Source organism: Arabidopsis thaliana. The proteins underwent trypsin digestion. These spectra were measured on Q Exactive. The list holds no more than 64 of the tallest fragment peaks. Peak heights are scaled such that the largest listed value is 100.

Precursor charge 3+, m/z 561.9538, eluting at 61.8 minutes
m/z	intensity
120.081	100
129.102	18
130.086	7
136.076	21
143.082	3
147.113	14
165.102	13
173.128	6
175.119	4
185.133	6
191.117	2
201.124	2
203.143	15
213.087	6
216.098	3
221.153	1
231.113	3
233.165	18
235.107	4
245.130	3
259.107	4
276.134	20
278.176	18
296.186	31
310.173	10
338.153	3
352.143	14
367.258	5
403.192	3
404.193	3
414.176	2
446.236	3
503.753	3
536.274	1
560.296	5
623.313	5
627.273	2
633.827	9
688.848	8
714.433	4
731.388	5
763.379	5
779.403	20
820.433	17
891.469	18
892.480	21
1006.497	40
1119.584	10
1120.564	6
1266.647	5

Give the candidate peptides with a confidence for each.
AAFQFIDAGARPEYK
Probability: 0.99

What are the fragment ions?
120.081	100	immonium F
129.102	18	y1-H2O
130.086	7	y1-NH3
136.076	21	immonium Y
143.082	3	b2
147.113	14	y1
165.102	13	?
173.128	6	?
175.119	4	?
185.133	6	?
191.117	2	?
201.124	2	?
203.143	15	?
213.087	6	?
216.098	3	?
221.153	1	?
231.113	3	?
233.165	18	?
235.107	4	?
245.130	3	?
259.107	4	?
276.134	20	FQ internal
278.176	18	?
296.186	31	?
310.173	10	y2
338.153	3	?
352.143	14	?
367.258	5	?
403.192	3	?
404.193	3	?
414.176	2	?
446.236	3	y8^2
503.753	3	y9^2
536.274	1	y4
560.296	5	y10^2
623.313	5	b12^2
627.273	2	?
633.827	9	y11^2
688.848	8	y12-H2O^2
714.433	4	?
731.388	5	?
763.379	5	?
779.403	20	?
820.433	17	y7
891.469	18	y8
892.480	21	?
1006.497	40	y9
1119.584	10	y10
1120.564	6	?
1266.647	5	y11